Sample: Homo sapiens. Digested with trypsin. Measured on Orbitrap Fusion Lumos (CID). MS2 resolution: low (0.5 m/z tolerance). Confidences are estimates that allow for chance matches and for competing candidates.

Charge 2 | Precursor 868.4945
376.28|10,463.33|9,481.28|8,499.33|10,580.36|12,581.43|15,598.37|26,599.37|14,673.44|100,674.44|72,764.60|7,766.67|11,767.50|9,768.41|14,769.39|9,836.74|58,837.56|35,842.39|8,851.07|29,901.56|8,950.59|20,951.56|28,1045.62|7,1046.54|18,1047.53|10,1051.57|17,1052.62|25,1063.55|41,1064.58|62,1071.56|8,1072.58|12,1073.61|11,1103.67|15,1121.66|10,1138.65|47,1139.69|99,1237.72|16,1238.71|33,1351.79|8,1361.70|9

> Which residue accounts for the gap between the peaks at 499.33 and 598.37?
Here the gap is 99.04, a match for valine (V) with its residue mass of 99.07.

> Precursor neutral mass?
From (m/z − 1.00728) × 2 we get 1734.974 Da.

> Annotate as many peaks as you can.
673.44 is y4; 1138.65 is y8; 1063.55 is b10; 598.37 is b6; 950.59 is y6; 1046.54 is b10-17; 1051.57 is y7; 1237.72 is y9; 581.43 is b6-17; 768.41 is b8-18; 580.36 is b6-18; 376.28 is y1; 1121.66 is y8-17; 1047.53 is b10-17 13C; 499.33 is b5; 463.33 is y2; 481.28 is b5-18; 1045.62 is b10-18

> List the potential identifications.
NSIALVSTNYPLSK(+229.16)
Estimated confidence: 99%

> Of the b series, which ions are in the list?
b5, b6 and b10.

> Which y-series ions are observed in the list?
y1, y2, y4, y6, y7, y8 and y9.